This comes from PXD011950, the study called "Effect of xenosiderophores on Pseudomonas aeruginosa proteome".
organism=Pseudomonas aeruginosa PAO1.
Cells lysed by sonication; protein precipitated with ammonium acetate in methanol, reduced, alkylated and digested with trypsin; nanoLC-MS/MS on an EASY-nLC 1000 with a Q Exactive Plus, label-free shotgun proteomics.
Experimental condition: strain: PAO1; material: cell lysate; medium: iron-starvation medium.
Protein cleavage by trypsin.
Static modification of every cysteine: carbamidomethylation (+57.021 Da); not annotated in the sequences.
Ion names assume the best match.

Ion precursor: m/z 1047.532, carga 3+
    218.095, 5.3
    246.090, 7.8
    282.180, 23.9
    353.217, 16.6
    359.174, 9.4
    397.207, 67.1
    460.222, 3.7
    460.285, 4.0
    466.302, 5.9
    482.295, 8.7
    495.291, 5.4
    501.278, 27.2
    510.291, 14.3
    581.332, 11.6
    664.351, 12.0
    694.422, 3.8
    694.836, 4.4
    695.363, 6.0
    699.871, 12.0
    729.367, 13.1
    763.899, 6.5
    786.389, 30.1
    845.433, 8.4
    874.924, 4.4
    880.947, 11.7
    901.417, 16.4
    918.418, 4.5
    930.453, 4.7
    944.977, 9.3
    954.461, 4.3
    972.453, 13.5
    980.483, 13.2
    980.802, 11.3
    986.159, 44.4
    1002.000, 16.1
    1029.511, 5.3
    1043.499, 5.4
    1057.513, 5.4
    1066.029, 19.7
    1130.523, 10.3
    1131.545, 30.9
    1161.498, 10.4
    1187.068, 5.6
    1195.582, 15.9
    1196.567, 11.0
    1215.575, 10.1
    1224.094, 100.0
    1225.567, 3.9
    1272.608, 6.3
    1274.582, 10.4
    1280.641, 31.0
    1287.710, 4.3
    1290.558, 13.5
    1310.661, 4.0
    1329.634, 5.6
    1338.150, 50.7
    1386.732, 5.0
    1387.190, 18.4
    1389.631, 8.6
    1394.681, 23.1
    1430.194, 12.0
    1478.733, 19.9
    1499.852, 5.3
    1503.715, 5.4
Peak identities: 460.285 (y4), 664.351 (y11++), 699.871 (y12++), 763.899 (y13++), 845.433 (y14++), 880.947 (y15++), 944.977 (y16++), 1002.000 (y17++), 1066.029 (y18++), 1131.545 (y19++), 1195.582 (y20++), 1224.094 (y21++), 1280.641 (y22++), 1338.150 (y23++), 1394.681 (y24++), 1430.194 (y25++), 1478.733 (y26++), 986.159 (y26+++), 282.180 (b3), 353.217 (b4), 466.302 (b5), 581.332 (b6), 694.422 (b7), 1057.513 (y9-NH3), 1310.661 (y11-NH3), 1187.068 (y20-NH3++), 1215.575 (y21-NH3++), 1329.634 (y23-NH3++), 397.207 (int PALD), 460.222 (int YQAP), 510.291 (int PALDI)
Likeliest peptide: ALPALDIGQMQNQAYQAPRNELEETLAR
Match confidence: very high, 99%
PTMs: none | Calculated monoisotopic mass: 3139.5720 Da | Matched intensity: 66% | Backbone bonds with an ion: 17 of 27 | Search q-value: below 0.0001 | Protein: PvdL (pvdL, Q9I157) | Neutral mass: 3139.574 Da